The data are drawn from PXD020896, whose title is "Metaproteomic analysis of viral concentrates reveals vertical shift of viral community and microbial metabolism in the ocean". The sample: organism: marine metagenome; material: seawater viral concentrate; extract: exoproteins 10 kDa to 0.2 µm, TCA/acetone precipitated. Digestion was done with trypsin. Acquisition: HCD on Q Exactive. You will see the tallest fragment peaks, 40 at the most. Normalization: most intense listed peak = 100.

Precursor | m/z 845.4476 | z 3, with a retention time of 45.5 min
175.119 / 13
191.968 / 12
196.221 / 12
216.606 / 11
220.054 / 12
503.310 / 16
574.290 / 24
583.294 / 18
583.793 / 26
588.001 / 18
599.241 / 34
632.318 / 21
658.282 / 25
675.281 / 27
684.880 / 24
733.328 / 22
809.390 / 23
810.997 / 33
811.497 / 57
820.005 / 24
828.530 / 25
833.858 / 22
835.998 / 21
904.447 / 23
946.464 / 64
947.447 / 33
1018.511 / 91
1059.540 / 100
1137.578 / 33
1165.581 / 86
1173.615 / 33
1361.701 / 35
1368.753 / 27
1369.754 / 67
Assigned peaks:
- y1, 175.119
- y5, 574.290
- b9^2, 583.294
- b9^2 isotope, 583.793
- y12^2, 684.880
- y8, 946.464
- b8, 1018.511
- y9, 1059.540
- a9, 1137.578
- b9, 1165.581
- b11, 1361.701
- y12, 1368.753
- y12 isotope, 1369.754
Putative peptide: RIPNFFENFPVILEDKEGNVR via the M+1 peak
Posterior probability: 0.90
Theoretical neutral mass: 2532.3125 Da
Observed mass: 2533.321 Da (M+1 peak)